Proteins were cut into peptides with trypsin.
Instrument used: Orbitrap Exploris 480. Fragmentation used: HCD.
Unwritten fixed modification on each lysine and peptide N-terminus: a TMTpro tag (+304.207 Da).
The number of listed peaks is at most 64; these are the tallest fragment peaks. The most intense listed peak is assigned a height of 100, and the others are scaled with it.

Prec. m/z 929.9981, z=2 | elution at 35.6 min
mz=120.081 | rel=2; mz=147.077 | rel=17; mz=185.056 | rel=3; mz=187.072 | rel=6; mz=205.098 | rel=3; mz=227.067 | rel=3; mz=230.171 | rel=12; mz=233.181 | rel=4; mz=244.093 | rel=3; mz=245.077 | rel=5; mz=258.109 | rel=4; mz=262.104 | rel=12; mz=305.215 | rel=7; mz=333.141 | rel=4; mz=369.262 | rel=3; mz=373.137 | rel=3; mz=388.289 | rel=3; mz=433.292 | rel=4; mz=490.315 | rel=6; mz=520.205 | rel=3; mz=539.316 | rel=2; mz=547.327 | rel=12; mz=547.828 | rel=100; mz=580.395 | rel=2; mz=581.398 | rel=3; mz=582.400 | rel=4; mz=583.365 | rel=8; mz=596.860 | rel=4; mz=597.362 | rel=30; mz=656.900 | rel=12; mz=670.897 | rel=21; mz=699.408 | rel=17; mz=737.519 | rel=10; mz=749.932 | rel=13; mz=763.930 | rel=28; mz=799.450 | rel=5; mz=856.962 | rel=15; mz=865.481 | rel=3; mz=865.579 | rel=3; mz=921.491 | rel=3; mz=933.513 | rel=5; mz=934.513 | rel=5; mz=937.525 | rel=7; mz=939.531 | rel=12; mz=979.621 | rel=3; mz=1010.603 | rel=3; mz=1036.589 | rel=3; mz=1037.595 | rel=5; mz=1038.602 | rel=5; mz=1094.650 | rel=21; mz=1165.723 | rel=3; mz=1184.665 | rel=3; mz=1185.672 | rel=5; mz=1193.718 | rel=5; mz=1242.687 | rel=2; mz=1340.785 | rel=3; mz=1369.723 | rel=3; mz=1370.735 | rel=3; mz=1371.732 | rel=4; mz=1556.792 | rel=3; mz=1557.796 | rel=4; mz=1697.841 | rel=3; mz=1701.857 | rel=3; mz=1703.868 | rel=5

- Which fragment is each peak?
  y1 +Q 147.077; y2 +D 262.104; y3 +A 333.141; b1 +K 737.519; b2 +Q 865.579; b3 +N 979.621; b4 +D 1094.650; b5 +V 1193.718; b5²⁺ 597.362; b6 +F 1340.785; b6²⁺ 670.897; b7²⁺ +G 699.408; b8²⁺ +E 763.930; b9²⁺ +A 799.450; b10²⁺ +D 856.962; y2-H2O 244.093; y2-NH3 245.077; a5 1165.723; precursor-NH3²⁺ 921.491; internal GEA 258.109; internal GEAD 373.137; immonium F 120.081; tag ion 305.215

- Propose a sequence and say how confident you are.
  KQNDVFGEADQ
Match probability: 99%

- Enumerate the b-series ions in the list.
  b1, b2, b3, b4, b5, b6, b7, b8, b9 and b10.